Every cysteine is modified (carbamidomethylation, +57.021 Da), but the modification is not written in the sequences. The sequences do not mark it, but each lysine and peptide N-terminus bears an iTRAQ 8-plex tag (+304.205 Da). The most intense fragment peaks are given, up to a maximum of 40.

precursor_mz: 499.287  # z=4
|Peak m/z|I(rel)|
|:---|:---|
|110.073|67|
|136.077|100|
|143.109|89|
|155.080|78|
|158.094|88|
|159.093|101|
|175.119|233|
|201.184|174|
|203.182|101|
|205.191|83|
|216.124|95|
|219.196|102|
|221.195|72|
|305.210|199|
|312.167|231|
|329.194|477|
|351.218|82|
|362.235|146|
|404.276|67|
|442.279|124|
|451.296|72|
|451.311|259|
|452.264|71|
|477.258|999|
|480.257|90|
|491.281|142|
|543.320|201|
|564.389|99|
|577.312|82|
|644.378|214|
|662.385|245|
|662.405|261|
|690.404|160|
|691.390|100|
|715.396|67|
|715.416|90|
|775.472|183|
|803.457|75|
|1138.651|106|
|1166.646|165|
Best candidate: GDPPREPLIATTLPGR
Probability correct: 99%
Chemical formula: C81[13C]7H148N25[15N]O26
Monoisotopic mass: 1993.1263 Da
Explained intensity: 56%
Bonds covered: 10 of 15
Taxon: Felis catus
Observed mass: 1993.119 Da
Stretches of unproven order: R5-L8, P14-G15
Assigned peaks: y1+ 175.12 | y3+ 329.19 | y4+ 442.28 | y5+ 543.32 | y6+ 644.38 | y7+ 715.42 | y12++ 662.39 | b1+ 362.24 | b2+ 477.26 | b8+ 1166.65 | y1-NH3+ 158.09 | y3-NH3+ 312.17 | a8+ 1138.65 | internal PG 155.08 | internal PPRE 480.26 | internal PPREP 577.31

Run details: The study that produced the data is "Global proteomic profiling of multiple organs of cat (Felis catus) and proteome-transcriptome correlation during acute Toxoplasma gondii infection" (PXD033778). The sample derives from Felis catus. Sample conditions: time: 7 days post-infection. Proteins were proteolysed with trypsin. MS/MS acquired on TripleTOF 5600.